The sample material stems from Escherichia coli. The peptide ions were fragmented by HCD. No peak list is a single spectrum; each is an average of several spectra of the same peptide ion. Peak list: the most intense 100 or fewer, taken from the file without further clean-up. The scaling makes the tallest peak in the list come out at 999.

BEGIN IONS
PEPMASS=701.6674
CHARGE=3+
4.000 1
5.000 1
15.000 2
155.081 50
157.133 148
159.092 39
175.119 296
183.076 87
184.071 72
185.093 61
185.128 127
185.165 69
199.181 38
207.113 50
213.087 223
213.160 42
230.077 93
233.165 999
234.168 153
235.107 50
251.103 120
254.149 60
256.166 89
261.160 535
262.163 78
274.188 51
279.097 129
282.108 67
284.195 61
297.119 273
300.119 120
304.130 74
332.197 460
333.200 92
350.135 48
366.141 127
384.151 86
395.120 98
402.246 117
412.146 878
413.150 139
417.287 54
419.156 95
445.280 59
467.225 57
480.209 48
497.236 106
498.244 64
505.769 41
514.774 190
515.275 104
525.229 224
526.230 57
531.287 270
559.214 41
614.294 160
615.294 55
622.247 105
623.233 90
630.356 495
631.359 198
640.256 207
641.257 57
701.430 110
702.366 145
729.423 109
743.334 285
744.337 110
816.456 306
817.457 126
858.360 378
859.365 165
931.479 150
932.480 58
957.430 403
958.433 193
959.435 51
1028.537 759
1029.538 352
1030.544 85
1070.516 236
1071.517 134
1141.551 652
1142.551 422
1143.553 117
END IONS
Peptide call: Q[Gln->pyro-Glu]AN[Deamidated]DLDYASLPDSVVEQVR, probability 99%
Modified residues: cyclisation to pyroglutamate on Q1 and deamidation on N3; Elemental formula: C90H139N23O35; Calculated mass: 2101.9804 Da; Share of listed intensity explained: 30%; Source protein: Phosphate-binding protein PstS (pstS, P0AG82); Protein positions: 312-330; Residues whose order the peaks leave open: Q1-A2, N3-L10
Explained peaks:
y1	175.119
y2	274.188
y3	402.246
y4	531.287
y5	630.356
y6	729.423
y7	816.456
y8	931.479
y9	1028.537
y9++	514.774
b2	183.076
y9-H2O++	505.769
b4-H2O	395.120
b6-H2O	623.233
a2	155.081
internal PDS-H2O	282.108
internal PDS	300.119
internal DYA	350.135
y9++ M+1	515.275
y5 M+1	631.359
y7 M+1	817.457
y8 M+1	932.480
y9 M+1	1029.538
y9 M+2	1030.544